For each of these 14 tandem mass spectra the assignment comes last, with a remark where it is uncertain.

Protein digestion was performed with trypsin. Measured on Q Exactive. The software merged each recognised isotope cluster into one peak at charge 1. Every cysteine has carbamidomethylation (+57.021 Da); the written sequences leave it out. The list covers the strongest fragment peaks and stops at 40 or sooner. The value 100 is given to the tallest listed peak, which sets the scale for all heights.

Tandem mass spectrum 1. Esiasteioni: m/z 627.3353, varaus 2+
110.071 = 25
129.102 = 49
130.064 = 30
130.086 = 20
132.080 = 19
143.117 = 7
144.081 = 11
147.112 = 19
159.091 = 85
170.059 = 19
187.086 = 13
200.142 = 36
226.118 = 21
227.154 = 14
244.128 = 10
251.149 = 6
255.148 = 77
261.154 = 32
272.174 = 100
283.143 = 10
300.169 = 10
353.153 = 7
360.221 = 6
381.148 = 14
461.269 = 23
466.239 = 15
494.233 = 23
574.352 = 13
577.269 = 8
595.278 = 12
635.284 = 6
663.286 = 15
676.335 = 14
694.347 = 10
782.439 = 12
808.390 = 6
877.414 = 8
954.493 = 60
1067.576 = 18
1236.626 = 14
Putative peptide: WLGDAHITVNK
Certainty: secure
PTMs: none
Precursor neutral mass: 1252.656 Da
Fragment matches: 147.112: y1 | 261.154: y2 | 360.221: y3 | 461.269: y4 | 574.352: y5 | 782.439: y7 | 954.493: y9 | 1067.576: y10 | 300.169: b2 | 129.102: y1-18 | 130.086: y1-17 | 244.128: y2-17 | 272.174: a2 | 251.149: int. HI | 381.148: int. GDAH | 110.071: H immonium | 159.091: W immonium

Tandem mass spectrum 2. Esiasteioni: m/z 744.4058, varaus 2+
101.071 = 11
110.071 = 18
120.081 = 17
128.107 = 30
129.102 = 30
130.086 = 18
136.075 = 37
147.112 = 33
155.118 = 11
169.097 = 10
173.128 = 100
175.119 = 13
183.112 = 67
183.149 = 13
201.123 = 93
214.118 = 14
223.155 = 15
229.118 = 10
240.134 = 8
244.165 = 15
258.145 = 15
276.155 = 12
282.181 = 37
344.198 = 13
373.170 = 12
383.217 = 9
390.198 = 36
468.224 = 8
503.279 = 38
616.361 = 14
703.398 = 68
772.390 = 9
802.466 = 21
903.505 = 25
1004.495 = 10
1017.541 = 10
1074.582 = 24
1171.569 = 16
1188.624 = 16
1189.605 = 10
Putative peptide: VTVNGNTVSLLNEK
Certainty: secure
PTMs: none
Precursor neutral mass: 1486.797 Da
Fragment matches: 147.112: y1 | 276.155: y2 | 390.198: y3 | 503.279: y4 | 616.361: y5 | 703.398: y6 | 802.466: y7 | 903.505: y8 | 1017.541: y9 | 1074.582: y10 | 1188.624: y11 | 201.123: b2 | 129.102: y1-18 | 130.086: y1-17 | 258.145: y2-18 | 373.170: y3-17 | 183.112: b2-18 | 282.181: b3-18 | 173.128: a2 | 214.118: int. VN

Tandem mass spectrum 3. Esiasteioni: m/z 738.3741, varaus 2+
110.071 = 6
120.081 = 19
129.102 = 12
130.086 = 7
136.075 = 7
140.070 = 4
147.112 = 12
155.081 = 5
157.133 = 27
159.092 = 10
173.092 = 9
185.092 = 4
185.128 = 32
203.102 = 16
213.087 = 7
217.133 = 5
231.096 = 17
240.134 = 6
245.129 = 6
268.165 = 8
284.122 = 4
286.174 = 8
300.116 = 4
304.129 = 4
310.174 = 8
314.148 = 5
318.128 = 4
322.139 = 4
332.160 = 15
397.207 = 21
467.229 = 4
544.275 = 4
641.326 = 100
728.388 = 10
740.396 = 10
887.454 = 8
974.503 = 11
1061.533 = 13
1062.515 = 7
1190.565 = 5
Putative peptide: IATESSFVPFSYK
Certainty: secure
PTMs: none
Precursor neutral mass: 1474.734 Da
Fragment matches: 147.112: y1 | 310.174: y2 | 397.207: y3 | 544.275: y4 | 641.326: y5 | 740.396: y6 | 887.454: y7 | 974.503: y8 | 1061.533: y9 | 1190.565: y10 | 185.128: b2 | 286.174: b3 | 129.102: y1-18 | 130.086: y1-17 | 268.165: b3-18 | 157.133: a2 | 155.081: int. AT-18 | 173.092: int. AT | 203.102: int. TE-28 | 213.087: int. TE-18 | 217.133: int. PF-28 | 231.096: int. TE | 245.129: int. PF | 300.116: int. TES-18 | 304.129: int. SSF-18 | 314.148: int. PFS-18 | 318.128: int. TES | 322.139: int. SSF | 332.160: int. PFS | 120.081: F immonium | 136.075: Y immonium

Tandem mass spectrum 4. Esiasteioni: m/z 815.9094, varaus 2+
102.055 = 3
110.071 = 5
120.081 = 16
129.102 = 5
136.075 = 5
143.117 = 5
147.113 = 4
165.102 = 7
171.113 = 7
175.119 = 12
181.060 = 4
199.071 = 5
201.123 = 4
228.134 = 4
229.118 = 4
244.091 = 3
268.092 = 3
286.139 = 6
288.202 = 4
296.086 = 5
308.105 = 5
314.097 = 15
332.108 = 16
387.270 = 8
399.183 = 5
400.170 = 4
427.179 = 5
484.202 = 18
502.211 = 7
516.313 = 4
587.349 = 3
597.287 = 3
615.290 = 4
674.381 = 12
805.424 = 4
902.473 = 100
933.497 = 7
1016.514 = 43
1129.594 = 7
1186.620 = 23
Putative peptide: ESDLGLNPMSAEVIR
Certainty: secure
PTMs: none
Precursor neutral mass: 1629.804 Da
Fragment matches: 175.119: y1 | 288.202: y2 | 387.270: y3 | 516.313: y4 | 587.349: y5 | 674.381: y6 | 805.424: y7 | 902.473: y8 | 1016.514: y9 | 1129.594: y10 | 1186.620: y11 | 332.108: b3 | 502.211: b5 | 615.290: b6 | 199.071: b2-18 | 314.097: b3-18 | 427.179: b4-18 | 484.202: b5-18 | 597.287: b6-18 | 102.055: a1 | 143.117: int. LG-28 | 171.113: int. LG | 201.123: int. DL-28 | 228.134: int. LN | 229.118: int. DL | 286.139: int. DLG

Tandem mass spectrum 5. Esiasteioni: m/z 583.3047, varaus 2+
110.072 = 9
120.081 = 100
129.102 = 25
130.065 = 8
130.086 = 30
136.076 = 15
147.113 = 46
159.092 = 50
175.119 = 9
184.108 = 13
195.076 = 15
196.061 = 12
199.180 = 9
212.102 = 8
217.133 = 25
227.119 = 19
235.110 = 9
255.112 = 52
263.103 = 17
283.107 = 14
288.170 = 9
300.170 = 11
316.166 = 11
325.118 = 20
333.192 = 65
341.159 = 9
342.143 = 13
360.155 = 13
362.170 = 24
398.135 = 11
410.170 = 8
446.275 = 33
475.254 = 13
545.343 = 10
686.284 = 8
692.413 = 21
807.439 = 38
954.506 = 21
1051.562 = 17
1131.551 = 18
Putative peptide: NPFDFVLWK
Certainty: secure
PTMs: none
Precursor neutral mass: 1164.595 Da
Fragment matches: 147.113: y1 | 333.192: y2 | 446.275: y3 | 545.343: y4 | 692.413: y5 | 807.439: y6 | 954.506: y7 | 1051.562: y8 | 212.102: b2 | 129.102: y1-18 | 130.086: y1-17 | 316.166: y2-17 | 195.076: b2-17 | 341.159: b3-18 | 342.143: b3-17 | 184.108: a2 | 235.110: int. FD-28 | 263.103: int. FD | 300.170: int. LW | 360.155: int. PFD | 362.170: int. DFV | 410.170: int. FDF | 475.254: int. DFVL | 120.081: F immonium | 159.092: W immonium

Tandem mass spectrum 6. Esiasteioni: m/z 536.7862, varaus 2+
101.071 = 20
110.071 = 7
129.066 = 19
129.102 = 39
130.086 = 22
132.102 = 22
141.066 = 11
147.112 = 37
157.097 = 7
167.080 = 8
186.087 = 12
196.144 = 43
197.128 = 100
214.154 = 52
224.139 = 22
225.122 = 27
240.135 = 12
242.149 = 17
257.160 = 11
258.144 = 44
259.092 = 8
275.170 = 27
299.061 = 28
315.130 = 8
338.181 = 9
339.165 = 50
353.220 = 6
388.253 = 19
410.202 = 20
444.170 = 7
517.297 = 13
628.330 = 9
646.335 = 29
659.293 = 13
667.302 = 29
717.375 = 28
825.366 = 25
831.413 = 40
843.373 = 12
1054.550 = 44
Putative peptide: QLNAEELQK
Certainty: secure
PTMs: none
Precursor neutral mass: 1071.558 Da
Fragment matches: 147.112: y1 | 275.170: y2 | 388.253: y3 | 517.297: y4 | 646.335: y5 | 717.375: y6 | 831.413: y7 | 242.149: b2 | 129.102: y1-18 | 130.086: y1-17 | 257.160: y2-18 | 258.144: y2-17 | 628.330: y5-18 | 224.139: b2-18 | 225.122: b2-17 | 338.181: b3-18 | 339.165: b3-17 | 410.202: b4-17 | 667.302: b6-18 | 101.071: a1 | 214.154: a2 | 186.087: int. NA | 259.092: int. EE | 315.130: int. NAE | 444.170: int. NAEE

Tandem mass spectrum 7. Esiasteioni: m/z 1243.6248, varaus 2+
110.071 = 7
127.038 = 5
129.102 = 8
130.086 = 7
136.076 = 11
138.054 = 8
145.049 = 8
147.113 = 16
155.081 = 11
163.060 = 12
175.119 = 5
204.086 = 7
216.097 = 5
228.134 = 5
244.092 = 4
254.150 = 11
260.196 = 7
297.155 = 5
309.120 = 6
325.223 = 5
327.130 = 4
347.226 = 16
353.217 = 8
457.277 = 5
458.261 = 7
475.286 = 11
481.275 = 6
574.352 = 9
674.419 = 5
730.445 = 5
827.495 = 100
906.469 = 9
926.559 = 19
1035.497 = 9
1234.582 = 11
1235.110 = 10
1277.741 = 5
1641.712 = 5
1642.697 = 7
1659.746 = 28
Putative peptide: ENTEGEYSGIEHTIVPGVVQSIK
Certainty: probable
PTMs: none
From protein: Isocitrate dehydrogenase [NAD] subunit 2, mitochondrial (DASC09_009100, A0AAV5QGK1)
Precursor neutral mass: 2485.235 Da
Fragment matches: 147.113: y1 | 260.196: y2 | 347.226: y3 | 475.286: y4 | 574.352: y5 | 730.445: y7 | 827.495: y8 | 926.559: y9 | 1277.741: y12 | 244.092: b2 | 1659.746: b15 | 129.102: y1-18 | 130.086: y1-17 | 457.277: y4-18 | 458.261: y4-17 | 327.130: b3-18 | 1641.712: b15-18 | 1642.697: b15-17 | 216.097: a2 | 1235.110: precursor-17^2 | 155.081: int. PG | 228.134: int. VQ | 254.150: int. VPG | 353.217: int. VPGV | 481.275: int. PGVVQ | 110.071: H immonium | 136.076: Y immonium

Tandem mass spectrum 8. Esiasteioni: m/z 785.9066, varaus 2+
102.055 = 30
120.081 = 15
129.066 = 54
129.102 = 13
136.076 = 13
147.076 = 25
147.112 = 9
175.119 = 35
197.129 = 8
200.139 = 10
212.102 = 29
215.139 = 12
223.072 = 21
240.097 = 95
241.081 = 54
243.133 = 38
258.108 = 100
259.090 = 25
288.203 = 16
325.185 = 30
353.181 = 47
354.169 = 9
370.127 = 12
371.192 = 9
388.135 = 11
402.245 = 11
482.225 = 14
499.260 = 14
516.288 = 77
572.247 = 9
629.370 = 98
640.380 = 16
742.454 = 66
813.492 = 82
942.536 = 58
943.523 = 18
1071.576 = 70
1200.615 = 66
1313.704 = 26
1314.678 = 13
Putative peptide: EQIEEEALINNLR
Certainty: secure
PTMs: none
Precursor neutral mass: 1569.799 Da
Fragment matches: 175.119: y1 | 288.203: y2 | 402.245: y3 | 516.288: y4 | 629.370: y5 | 742.454: y6 | 813.492: y7 | 942.536: y8 | 1071.576: y9 | 1200.615: y10 | 1313.704: y11 | 258.108: b2 | 371.192: b3 | 499.260: y4-17 | 240.097: b2-18 | 241.081: b2-17 | 353.181: b3-18 | 354.169: b3-17 | 482.225: b4-18 | 102.055: a1 | 215.139: int. IE-28 | 243.133: int. IE | 259.090: int. EE | 370.127: int. EEE-18 | 388.135: int. EEE

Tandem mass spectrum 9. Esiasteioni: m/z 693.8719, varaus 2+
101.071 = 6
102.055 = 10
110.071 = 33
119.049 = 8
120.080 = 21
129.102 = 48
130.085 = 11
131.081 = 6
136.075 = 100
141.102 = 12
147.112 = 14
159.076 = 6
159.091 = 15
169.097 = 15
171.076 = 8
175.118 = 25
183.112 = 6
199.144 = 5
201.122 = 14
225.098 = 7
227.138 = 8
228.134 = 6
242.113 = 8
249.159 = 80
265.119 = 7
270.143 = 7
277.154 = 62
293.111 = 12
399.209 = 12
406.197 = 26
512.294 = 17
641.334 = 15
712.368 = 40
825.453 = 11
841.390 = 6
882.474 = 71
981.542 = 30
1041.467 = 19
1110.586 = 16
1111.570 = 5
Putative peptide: LYEVGLAEISHR
Certainty: secure
PTMs: none
Precursor neutral mass: 1385.729 Da
Fragment matches: 175.118: y1 | 399.209: y3 | 512.294: y4 | 641.334: y5 | 712.368: y6 | 825.453: y7 | 882.474: y8 | 981.542: y9 | 1110.586: y10 | 277.154: b2 | 406.197: b3 | 249.159: a2 | 183.112: int. IS-18 | 201.122: int. IS | 225.098: int. SH | 265.119: int. YE-28 | 293.111: int. YE | 102.055: E immonium | 110.071: H immonium | 136.075: Y immonium

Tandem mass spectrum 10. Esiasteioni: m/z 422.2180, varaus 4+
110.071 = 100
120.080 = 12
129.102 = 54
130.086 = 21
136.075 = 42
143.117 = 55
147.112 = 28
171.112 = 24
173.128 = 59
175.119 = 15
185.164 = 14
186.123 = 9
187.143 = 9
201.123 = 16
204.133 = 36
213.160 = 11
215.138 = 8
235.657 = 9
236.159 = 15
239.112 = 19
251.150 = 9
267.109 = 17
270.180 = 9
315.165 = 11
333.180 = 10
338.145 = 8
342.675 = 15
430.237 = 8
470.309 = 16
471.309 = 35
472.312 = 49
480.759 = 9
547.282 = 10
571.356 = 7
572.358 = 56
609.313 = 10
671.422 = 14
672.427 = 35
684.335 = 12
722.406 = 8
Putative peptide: AEHSSTITHLYLEGK
Certainty: secure
PTMs: none
Precursor neutral mass: 1684.843 Da
Fragment matches: 147.112: y1 | 204.133: y2 | 333.180: y3 | 722.406: y6 | 430.237: y7^2 | 480.759: y8^2 | 338.145: b3 | 129.102: y1-18 | 130.086: y1-17 | 186.123: y2-18 | 315.165: y3-18 | 110.071: H immonium | 136.075: Y immonium

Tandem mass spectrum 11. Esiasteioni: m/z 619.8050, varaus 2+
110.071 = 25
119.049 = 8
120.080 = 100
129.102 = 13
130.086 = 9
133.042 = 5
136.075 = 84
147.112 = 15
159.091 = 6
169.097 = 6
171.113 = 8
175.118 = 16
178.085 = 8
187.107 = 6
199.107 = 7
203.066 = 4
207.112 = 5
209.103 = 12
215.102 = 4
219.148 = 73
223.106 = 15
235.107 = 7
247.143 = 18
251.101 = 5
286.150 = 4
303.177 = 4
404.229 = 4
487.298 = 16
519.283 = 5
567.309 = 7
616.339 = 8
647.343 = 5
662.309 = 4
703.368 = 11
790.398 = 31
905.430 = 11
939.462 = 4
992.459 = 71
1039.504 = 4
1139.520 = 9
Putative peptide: VFSDSSEALQR
Certainty: secure
PTMs: none
Precursor neutral mass: 1237.595 Da
Fragment matches: 175.118: y1 | 303.177: y2 | 487.298: y4 | 616.339: y5 | 703.368: y6 | 790.398: y7 | 905.430: y8 | 992.459: y9 | 1139.520: y10 | 247.143: b2 | 286.150: y2-17 | 219.148: a2 | 203.066: int. SD | 207.112: int. FS-28 | 235.107: int. FS | 120.080: F immonium

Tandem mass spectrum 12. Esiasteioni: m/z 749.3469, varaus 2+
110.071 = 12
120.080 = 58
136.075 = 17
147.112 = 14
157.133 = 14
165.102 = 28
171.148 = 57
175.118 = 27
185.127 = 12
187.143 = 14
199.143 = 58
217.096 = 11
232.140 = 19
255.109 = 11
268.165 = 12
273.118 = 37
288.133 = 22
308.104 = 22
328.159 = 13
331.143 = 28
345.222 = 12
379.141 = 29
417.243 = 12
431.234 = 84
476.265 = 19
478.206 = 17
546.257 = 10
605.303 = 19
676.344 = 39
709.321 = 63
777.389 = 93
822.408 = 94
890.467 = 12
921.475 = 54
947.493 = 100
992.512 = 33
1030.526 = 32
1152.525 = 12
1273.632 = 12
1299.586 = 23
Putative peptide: ASNMM[Oxidation]GLTAEMLGR
Certainty: favoured
Could also be: ASNM[Oxidation]MGLTAEMLGR (outside chance)
Positional isomers that this scan does not fully resolve.
Precursor neutral mass: 1496.679 Da
Fragment matches (best match): 175.118: y1 | 232.140: y2 | 345.222: y3 | 476.265: y4 | 605.303: y5 | 676.344: y6 | 777.389: y7 | 890.467: y8 | 947.493: y9 | 273.118: b3 | 1030.526: y10-64 | 255.109: b3-18

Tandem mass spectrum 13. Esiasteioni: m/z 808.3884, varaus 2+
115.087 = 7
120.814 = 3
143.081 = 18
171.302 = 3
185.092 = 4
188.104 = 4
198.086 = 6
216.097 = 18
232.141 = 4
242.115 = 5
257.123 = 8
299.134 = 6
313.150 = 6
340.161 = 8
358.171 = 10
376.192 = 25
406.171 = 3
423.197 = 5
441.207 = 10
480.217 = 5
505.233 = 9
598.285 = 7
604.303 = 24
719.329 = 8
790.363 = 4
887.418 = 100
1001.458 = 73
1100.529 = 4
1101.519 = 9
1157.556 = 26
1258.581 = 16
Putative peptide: AANTTGVNPADVEGSGR
Certainty: secure
PTMs: none
Precursor neutral mass: 1614.762 Da
Fragment matches: 232.141: y2 | 376.192: y4 | 505.233: y5 | 604.303: y6 | 719.329: y7 | 790.363: y8 | 887.418: y9 | 1001.458: y10 | 1100.529: y11 | 1157.556: y12 | 143.081: b2 | 257.123: b3 | 358.171: b4 | 340.161: b4-18 | 441.207: b5-18 | 598.285: b7-17 | 115.087: a2 | 188.104: int. NT-28 | 198.086: int. NT-18 | 216.097: int. NT

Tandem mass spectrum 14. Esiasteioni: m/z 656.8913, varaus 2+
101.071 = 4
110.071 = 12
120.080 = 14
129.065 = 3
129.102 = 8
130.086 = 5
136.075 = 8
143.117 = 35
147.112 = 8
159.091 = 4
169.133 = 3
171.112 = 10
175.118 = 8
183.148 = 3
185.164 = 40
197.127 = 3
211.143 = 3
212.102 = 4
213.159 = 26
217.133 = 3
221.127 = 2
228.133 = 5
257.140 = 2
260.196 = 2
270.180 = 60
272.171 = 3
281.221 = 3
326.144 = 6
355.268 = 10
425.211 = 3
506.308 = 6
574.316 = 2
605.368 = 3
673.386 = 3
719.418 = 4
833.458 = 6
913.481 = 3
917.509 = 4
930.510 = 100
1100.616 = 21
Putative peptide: IVGLPNNVAFLR
Certainty: secure
PTMs: none
Precursor neutral mass: 1311.768 Da
Fragment matches: 175.118: y1 | 506.308: y4 | 605.368: y5 | 719.418: y6 | 833.458: y7 | 930.510: y8 | 1100.616: y10 | 213.159: b2 | 270.180: b3 | 913.481: y8-17 | 185.164: a2 | 143.117: int. GL-28 | 171.112: int. GL | 183.148: int. LP-28 | 211.143: int. LP | 212.102: int. PN | 326.144: int. PNN | 425.211: int. PNNV | 120.080: F immonium